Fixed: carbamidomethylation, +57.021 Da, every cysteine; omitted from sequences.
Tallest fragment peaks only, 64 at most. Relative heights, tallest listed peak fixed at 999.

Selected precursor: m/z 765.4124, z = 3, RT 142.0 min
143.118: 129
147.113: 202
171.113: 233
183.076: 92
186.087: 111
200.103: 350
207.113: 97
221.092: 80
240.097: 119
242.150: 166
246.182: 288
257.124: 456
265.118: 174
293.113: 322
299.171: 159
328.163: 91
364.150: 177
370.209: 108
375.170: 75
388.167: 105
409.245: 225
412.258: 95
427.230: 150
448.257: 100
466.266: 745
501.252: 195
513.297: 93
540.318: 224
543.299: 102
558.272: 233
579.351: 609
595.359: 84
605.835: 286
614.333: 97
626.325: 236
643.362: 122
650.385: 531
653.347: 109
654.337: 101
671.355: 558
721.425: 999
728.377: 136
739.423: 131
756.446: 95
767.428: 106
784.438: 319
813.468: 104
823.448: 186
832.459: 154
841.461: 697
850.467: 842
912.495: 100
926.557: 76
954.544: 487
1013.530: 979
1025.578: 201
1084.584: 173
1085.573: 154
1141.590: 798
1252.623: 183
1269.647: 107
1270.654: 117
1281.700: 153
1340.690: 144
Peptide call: IGIGAQMIGIAQGAYEAALGYVK
Estimated probability: 0.99
Theoretical neutral mass: 2293.2140 Da | Mass error: +0.6 ppm | Cleavages seen: 18 of 22 | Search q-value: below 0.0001 | Residues the ladder does not order: I1-G2, I3-A5, G13-A14
Explained peaks: 143.12 = a2; 147.11 = y1; 171.11 = b2; 186.09 = int QG; 200.10 = int AQ; 221.09 = int GY; 242.15 = int IGA; 246.18 = y2; 257.12 = int GAQ; 265.12 = int YE-CO; 293.11 = int YE; 299.17 = int GIGA; 328.16 = int AQGA; 364.15 = int AYE; 370.21 = int IGAQ; 388.17 = int GAQM; 409.25 = y3; 412.26 = b5; 448.26 = y4-H2O; 466.27 = y4; 540.32 = b6; 579.35 = y5; 626.33 = y12-H2O++; 643.36 = a7; 650.39 = y6; 653.35 = b7-H2O; 671.36 = b7; 721.43 = y7; 756.45 = a8; 784.44 = b8; 813.47 = a9; 823.45 = b9-H2O; 832.46 = y8-H2O; 841.46 = b9; 850.47 = y8; 954.54 = b10; 1013.53 = y9; 1025.58 = b11; 1141.59 = y11; 1252.62 = y12-NH3; 1269.65 = y12; 1270.65 = y12 M+1; 1281.70 = b14; 1340.69 = y13

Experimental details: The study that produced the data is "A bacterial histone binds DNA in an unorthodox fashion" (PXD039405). The sample: organism: Bdellovibrio bacteriovorus; material: cells; extract: whole cell extract; method: Q Exactive, HCD, 120 min gradient. Digestion: trypsin. Tandem mass spectra were obtained by HCD.